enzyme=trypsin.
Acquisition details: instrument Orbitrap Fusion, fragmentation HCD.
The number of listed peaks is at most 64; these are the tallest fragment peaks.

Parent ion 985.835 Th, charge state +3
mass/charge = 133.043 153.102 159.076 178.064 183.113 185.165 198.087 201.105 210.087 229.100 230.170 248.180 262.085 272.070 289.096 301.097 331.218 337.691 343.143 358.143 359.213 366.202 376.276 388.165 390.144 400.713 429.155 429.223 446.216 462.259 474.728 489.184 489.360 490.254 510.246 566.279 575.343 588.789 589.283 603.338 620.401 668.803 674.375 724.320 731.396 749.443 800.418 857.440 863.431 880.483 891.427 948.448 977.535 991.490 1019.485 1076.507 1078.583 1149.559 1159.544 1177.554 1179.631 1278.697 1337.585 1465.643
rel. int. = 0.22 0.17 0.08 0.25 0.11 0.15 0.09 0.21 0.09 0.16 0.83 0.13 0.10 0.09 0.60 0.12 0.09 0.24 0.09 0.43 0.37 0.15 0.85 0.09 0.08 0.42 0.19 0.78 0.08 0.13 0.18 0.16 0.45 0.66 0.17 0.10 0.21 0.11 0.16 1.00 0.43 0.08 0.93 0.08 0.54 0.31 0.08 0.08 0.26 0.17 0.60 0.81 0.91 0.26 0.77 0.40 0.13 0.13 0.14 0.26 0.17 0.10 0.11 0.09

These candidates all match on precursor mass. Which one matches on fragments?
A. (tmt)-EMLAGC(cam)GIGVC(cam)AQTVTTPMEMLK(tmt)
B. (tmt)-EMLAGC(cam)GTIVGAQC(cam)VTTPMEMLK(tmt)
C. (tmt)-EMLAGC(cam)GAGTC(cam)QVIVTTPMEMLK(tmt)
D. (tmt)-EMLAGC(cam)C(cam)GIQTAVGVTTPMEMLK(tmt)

Final answer: C, (tmt)-EMLAGC(cam)GAGTC(cam)QVIVTTPMEMLK(tmt).

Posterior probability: 0.99
Peak identities: C(cam) immonium = 133.043; int GT = 159.076; int PM-CO = 201.105; int PM = 229.100; cleaved tag = 230.170; int TC(cam) = 262.085; int C(cam)Q = 289.096; a1 = 331.218; int PME = 358.143; b1 = 359.213; y1 = 376.276; int C(cam)QV = 388.165; int TC(cam)Q = 390.144; a2 = 462.259; int PMEM = 489.184; y2 = 489.360; b2 = 490.254; a3 = 575.343; b3 = 603.338; y3 = 620.401; b4 = 674.375; b5 = 731.396; y4 = 749.443; a6 = 863.431; y5 = 880.483; b6 = 891.427; b7 = 948.448; y6 = 977.535; a8 = 991.490; b8 = 1019.485; b9 = 1076.507; y7 = 1078.583; a10 = 1149.559; b10-H2O = 1159.544; b10 = 1177.554; y8 = 1179.631; y9 = 1278.697; b11 = 1337.585; b12 = 1465.643